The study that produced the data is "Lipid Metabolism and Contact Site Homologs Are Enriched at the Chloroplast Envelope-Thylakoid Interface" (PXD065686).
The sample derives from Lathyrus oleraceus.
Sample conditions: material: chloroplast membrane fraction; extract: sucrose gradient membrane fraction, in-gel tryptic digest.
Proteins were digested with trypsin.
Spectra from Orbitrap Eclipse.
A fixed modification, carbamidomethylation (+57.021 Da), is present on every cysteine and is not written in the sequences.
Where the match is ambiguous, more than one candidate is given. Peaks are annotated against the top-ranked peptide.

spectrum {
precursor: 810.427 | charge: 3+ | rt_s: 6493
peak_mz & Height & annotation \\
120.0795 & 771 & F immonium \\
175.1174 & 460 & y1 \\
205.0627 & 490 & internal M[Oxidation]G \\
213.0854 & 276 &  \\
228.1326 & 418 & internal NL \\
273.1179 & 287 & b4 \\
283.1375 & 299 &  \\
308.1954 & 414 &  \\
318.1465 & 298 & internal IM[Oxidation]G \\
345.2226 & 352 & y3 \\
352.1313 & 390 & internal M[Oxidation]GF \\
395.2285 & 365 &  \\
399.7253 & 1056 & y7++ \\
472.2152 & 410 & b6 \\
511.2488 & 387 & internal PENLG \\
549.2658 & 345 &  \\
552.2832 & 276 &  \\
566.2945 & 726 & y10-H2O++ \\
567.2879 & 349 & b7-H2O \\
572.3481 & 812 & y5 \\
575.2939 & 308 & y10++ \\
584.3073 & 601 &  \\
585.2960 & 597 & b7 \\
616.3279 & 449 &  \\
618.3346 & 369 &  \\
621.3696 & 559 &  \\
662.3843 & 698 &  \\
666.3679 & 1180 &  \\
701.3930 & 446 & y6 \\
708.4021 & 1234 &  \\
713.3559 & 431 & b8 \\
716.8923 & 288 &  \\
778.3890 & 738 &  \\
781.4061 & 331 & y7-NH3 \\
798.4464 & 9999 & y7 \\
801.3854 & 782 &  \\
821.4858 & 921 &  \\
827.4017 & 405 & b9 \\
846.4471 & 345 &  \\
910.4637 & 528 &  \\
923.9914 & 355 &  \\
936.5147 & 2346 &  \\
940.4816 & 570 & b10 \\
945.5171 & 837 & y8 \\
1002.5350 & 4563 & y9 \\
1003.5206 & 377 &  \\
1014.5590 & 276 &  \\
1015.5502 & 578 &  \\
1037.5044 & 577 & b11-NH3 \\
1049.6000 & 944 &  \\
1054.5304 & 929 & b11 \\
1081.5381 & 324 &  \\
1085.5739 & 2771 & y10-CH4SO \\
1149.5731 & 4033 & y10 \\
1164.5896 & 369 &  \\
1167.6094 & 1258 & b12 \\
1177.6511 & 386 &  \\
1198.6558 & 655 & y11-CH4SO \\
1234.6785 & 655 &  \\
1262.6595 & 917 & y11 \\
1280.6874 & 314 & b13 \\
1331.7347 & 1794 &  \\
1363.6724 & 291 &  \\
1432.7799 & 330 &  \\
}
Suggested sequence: GASGQALQNLNLIM[Oxidation]GFPENLGLR
Assignment confidence: very high
Formula: C105H173N31O33S; Theoretical neutral mass: 2428.2533 Da; Intensity explained: 65%; Cleavages seen: 16 of 22; Protein: Probable N-acetyl-gamma-glutamyl-phosphate reductase, chloroplastic (KIW84_063014, A0A9D5A921); Protein positions: 385-407; Order not fixed by the main ion series: G1-G4, Q5-A6, N19-L20, G21-L22